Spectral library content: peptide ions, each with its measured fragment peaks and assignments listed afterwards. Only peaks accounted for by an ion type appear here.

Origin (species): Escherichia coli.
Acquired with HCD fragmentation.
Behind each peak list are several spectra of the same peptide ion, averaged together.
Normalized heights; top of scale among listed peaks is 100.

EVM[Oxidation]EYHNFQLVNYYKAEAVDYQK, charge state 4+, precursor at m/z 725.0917
101.071 19 immonium Q
110.072 63 immonium H
120.082 34 immonium F
129.103 89 y1-H2O
130.087 14 y1-NH3
136.076 100 immonium Y
147.113 22 y1
201.124 46 a2
229.118 14 b2
358.143 47 b3-H2O
438.235 24 y3
553.263 20 y4
631.309 21 y20^4
689.335 27 y11^2
723.357 25 y6
746.363 66 y12^2
795.893 52 y13^2
798.390 27 y19^3
798.714 20 y19^3+i
834.412 15 y7-H2O
835.395 14 y7-NH3
890.412 35 y21^3
901.355 13 b7-H2O
916.462 21 y15^2
923.441 30 y8
989.994 13 y16^2
1048.427 17 b8-H2O
1051.534 17 y9
1176.473 26 b9-H2O
1290.564 14 b10-NH3
Confidence: 99%

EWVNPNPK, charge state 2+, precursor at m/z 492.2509
70.066 15 immonium P
72.081 100 immonium V
84.045 6 immonium E-H2O
84.081 11 immonium K-NH3
87.056 4 immonium N
101.108 1 immonium K
102.055 8 a1
129.102 23 y1-H2O
130.086 5 y1-NH3
147.113 9 y1
159.092 4 immonium W
186.124 4 VN-CO internal
214.118 14 VN internal
226.155 5 y2-H2O
228.135 1 y4^2
244.165 40 y2
288.134 20 a2
298.118 25 b2-H2O
316.128 8 b2
326.145 4 NPN internal
341.183 4 y3-NH3
358.208 8 y3
397.186 6 b3-H2O
419.216 2 y7-NH3^2
425.214 2 VNPN internal
438.236 5 y4-NH3
455.261 56 y4
552.278 7 y5-NH3
569.304 38 y5
668.372 29 y6
854.454 1 y7
Confidence: 99%

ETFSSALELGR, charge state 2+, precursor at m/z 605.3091
84.045 9 immonium E-H2O
86.097 50 immonium L/I
102.055 7 a1
112.087 2 immonium R-NH3
120.081 100 immonium F
143.118 13 LG-CO internal
157.108 1 y1-H2O
157.133 5 AL-CO internal
158.092 4 y1-NH3
159.077 2 SA internal
171.113 6 LG internal
175.119 23 y1
185.128 4 AL internal
203.102 11 a2
207.113 11 FS-CO internal
213.087 23 b2-H2O
215.114 4 y2-NH3
217.097 5 FS-H2O internal
231.097 11 b2
232.140 12 y2
235.108 6 FS internal
328.198 2 y3-NH3
345.224 17 y3
360.155 9 b3-H2O
447.187 6 b4-H2O
456.256 1 y4-H2O
474.267 19 y4
587.350 23 y5
658.388 24 y6
727.407 2 y7-H2O
745.420 31 y7
814.441 1 y8-H2O
832.452 40 y8
979.522 19 y9
Confidence: 99%